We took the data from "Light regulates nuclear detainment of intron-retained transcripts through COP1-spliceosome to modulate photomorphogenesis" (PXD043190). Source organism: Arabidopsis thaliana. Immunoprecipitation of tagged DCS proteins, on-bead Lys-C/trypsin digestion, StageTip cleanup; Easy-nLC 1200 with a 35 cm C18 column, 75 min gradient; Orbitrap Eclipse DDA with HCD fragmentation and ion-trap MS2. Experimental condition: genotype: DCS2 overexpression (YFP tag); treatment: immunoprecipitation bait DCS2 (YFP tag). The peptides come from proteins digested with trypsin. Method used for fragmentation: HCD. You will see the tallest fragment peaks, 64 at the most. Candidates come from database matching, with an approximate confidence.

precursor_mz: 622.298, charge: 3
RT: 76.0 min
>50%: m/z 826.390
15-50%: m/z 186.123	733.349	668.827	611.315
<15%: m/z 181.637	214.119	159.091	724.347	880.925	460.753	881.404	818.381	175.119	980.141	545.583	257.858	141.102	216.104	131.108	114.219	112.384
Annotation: immonium W 159.091, y1 175.119, a2 186.123, b2 214.119, y7++ 460.753, y10++ 611.315, y11++ 668.827, y12-H2O++ 724.347, y12++ 733.349, y13++ 826.390
Possible peptides:
- NVWEDSVDRYPELSR: 0.90
Mods: none
Formula: C81H121N23O28
Explained intensity: 79%
Backbone bonds with an ion: 6 of 14
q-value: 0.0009